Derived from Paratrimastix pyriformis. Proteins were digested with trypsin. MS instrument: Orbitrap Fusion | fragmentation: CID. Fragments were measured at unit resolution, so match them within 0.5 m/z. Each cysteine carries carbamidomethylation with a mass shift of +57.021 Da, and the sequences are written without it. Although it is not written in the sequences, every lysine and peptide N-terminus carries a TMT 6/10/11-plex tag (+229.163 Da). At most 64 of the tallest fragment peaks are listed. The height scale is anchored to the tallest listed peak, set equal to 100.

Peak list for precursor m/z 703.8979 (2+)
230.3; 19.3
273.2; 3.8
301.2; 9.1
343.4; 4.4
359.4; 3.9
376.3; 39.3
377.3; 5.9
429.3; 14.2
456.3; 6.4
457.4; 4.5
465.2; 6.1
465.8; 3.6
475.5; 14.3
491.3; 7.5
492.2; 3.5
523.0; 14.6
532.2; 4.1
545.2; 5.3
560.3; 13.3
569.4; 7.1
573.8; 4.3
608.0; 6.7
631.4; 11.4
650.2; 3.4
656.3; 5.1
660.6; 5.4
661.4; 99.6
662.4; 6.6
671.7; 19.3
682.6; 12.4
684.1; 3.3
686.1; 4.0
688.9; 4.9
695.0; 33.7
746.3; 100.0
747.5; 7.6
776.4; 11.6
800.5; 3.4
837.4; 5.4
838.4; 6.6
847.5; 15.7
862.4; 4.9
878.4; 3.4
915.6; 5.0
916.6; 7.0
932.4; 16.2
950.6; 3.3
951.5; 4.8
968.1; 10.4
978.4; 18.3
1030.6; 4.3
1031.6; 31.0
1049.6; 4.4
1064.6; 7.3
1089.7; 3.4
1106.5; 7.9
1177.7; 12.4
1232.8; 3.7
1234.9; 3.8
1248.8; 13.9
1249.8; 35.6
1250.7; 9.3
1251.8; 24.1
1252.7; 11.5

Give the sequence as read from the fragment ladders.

The neutral mass of the precursor (m/z 703.8979, 2+) is 1405.781 Da.

In the y series, reading runs from the C-terminus and begins at water plus a proton (19.018):
y1 376.3: +357.3 = K(+229.16)
y2 475.5: +99.2 = V
y3 661.4: +185.9 = W
y4 776.4: +115.0 = D
y5 847.5: +71.1 = A
y6 978.4: +130.9 = M
y7 1106.5: +128.1 = Q
The whole peptide (MH+) lies 300.3 above the last y ion, matching A with the terminal +229.16

b ions, from the N-terminus, starting at a proton (1.007):
b1 301.2: +300.2 = A with the terminal +229.16
b2 429.3: +128.1 = Q
b3 560.3: +131.0 = M
b4 631.4: +71.1 = A
b5 746.3: +114.9 = D
b6 932.4: +186.1 = W
b7 1031.6: +99.2 = V
From the last b ion to the whole peptide (MH+, less water): 357.2 = K(+229.16)

The matching peptide is AQMADWVK; 1405.779 Da is its calculated mass.

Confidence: almost certain
What each peak is: 273.2 a1, 301.2 b1, 376.3 y1, 377.3 y1 iso1, 429.3 b2, 475.5 y2, 532.2 a3, 560.3 b3, 631.4 b4, 661.4 y3, 662.4 y3 iso1, 695.0 precursor-H2O^2+, 746.3 b5, 776.4 y4, 847.5 y5, 932.4 b6, 978.4 y6, 1031.6 b7, 1106.5 y7